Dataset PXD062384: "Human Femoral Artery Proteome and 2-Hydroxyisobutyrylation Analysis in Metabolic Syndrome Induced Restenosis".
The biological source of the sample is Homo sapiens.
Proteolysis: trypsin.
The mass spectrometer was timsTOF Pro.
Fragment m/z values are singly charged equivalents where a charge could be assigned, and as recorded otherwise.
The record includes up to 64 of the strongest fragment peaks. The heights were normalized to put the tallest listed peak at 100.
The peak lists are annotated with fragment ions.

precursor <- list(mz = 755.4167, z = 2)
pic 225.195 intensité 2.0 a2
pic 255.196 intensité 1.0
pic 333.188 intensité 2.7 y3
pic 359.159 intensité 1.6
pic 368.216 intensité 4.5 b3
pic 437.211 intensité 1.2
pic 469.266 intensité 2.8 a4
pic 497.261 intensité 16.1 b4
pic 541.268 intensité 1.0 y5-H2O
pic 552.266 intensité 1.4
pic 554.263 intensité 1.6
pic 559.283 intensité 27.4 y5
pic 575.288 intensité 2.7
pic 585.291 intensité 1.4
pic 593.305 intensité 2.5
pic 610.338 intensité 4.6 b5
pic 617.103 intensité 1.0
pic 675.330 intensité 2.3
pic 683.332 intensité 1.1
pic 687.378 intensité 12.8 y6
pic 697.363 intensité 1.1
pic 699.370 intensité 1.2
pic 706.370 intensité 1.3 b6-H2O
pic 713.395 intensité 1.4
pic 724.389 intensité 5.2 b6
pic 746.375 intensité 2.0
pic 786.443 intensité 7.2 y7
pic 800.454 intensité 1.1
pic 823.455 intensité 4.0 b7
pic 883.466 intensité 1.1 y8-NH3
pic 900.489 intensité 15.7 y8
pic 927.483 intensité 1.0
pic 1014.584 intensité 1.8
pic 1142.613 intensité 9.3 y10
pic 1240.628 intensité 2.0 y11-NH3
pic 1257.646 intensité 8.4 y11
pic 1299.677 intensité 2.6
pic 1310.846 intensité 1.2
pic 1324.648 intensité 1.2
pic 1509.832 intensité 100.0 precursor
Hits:
1. (+26.02)-IIDELNVKPEGTR 90%
PTMs: an acetaldehyde adduct on the N-terminus
Theoretical neutral mass: 1508.8199 Da
Matched intensity: 88%
Bond coverage: 8 of 12
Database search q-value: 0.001
Protein match: Collagen alpha-3(VI) chain (COL6A3, P12111)
Residues: 862-874
Precursor neutral mass: 1508.819 Da